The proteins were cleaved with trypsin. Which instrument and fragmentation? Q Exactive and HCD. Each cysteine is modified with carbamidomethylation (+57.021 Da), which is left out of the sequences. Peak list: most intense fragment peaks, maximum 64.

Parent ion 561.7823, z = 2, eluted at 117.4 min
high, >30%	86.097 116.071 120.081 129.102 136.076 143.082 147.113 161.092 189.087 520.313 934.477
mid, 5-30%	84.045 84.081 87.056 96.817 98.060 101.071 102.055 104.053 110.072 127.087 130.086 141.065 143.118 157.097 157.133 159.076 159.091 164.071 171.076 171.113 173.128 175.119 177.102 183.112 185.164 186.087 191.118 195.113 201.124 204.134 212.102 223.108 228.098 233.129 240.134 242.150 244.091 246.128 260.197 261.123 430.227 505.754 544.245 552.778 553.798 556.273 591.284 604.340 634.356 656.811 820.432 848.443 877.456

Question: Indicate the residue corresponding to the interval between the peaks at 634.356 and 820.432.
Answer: gap=186.076; residue=tryptophan (W); residue mass=186.079

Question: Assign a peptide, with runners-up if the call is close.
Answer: STGGWNPYLK
Assignment confidence: 0.99

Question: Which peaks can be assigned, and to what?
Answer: immonium K-NH3 (84.081); immonium L/I (86.097); immonium N (87.056); y1-H2O (129.102); y1-NH3 (130.086); immonium Y (136.076); internal-TG-H2O (141.065); y1 (147.113); internal-TG (159.076); immonium W (159.091); a2 (161.092); b2-H2O (171.076); b2 (189.087); internal-NP (212.102); b3-H2O (228.098); internal-PY-CO (233.129); y2 (260.197); internal-PY (261.123); y4 (520.313); prec-H2O^2 (552.778); y5 (634.356); y6 (820.432); y7 (877.456); y8 (934.477)

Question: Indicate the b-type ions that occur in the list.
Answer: b2.